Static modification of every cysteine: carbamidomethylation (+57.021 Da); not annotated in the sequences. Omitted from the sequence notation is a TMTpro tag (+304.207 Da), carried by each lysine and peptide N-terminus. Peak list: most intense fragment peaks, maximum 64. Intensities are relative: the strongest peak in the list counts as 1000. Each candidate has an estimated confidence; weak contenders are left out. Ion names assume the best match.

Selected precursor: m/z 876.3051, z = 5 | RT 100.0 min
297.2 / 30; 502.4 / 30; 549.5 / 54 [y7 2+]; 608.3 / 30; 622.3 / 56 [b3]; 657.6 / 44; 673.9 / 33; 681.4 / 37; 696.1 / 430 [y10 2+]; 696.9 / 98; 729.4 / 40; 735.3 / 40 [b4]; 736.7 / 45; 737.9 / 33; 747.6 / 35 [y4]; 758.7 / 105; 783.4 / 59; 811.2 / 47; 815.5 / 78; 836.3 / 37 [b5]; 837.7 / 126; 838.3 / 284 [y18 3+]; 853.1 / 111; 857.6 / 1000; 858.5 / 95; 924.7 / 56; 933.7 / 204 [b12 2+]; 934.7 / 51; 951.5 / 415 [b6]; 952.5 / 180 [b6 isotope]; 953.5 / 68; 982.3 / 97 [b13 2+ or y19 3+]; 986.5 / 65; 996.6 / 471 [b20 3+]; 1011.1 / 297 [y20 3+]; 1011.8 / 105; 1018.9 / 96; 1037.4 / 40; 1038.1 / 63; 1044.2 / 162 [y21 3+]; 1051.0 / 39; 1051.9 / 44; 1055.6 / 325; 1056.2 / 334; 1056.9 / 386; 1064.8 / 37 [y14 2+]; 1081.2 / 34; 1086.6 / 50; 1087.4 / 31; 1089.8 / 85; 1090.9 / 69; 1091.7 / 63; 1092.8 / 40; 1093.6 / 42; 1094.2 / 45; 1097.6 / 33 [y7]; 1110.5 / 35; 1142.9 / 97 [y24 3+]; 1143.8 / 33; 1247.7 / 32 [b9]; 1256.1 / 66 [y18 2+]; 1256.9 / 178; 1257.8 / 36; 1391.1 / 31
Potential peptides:
#1 TSEITDPAQVSKPTQGSAFKPPVPPRPQAK with an M+1 precursor, favoured
#2 TSEITDPAQVSKPTQ(+0.98)GSAFKPPVPPRPQAK, outside chance

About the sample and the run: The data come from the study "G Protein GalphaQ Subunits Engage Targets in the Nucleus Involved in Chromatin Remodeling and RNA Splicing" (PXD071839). The sample was taken from Homo sapiens. The sample: strain: HEK293A; material: cells; extract: streptavidin pulldown of biotinylated proteins; multiplexed conditions: Galphaq(Q209L)-TurboID, Galphaq(wild type)-TurboID, TurboID-CaaX control. The protease here was trypsin. Mass spectrometer Orbitrap Fusion, fragmentation CID. Fragment tolerance: 0.5 m/z.